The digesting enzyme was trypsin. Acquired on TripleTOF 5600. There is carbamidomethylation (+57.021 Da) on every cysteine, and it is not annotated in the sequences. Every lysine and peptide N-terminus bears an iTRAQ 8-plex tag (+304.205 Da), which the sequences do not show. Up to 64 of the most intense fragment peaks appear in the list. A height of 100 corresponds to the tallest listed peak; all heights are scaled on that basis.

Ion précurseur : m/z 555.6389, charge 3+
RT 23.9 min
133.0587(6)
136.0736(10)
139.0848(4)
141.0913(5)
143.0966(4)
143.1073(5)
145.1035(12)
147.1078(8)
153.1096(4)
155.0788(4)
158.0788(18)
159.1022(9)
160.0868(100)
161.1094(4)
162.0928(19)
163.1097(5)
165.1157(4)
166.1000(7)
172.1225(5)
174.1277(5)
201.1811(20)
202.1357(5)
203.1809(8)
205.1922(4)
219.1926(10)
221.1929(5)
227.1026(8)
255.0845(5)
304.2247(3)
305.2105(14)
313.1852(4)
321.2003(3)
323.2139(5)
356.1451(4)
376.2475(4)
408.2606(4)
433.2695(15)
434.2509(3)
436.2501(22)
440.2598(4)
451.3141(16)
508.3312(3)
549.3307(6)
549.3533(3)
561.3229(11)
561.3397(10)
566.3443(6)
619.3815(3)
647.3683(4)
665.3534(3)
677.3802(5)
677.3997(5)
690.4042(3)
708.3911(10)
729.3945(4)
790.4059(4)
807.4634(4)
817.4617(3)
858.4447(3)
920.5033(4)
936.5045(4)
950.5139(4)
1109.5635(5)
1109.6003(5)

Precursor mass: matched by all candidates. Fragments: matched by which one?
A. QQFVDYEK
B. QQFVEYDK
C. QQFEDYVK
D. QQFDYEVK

B: QQFVEYDK. The b and y ion matches total 6 for A, 9 for B, 4 for C and 4 for D.

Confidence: almost certain
Ions assigned:
- y1, 451.3141
- b1, 433.2695
- cleaved tag, 305.2105
- b2, 561.3229
- immonium Y, 136.0736
- b3, 708.3911
- y2, 566.3443
- y3, 729.3945
- b4, 807.4634
- b5, 936.5045
- y4, 858.4447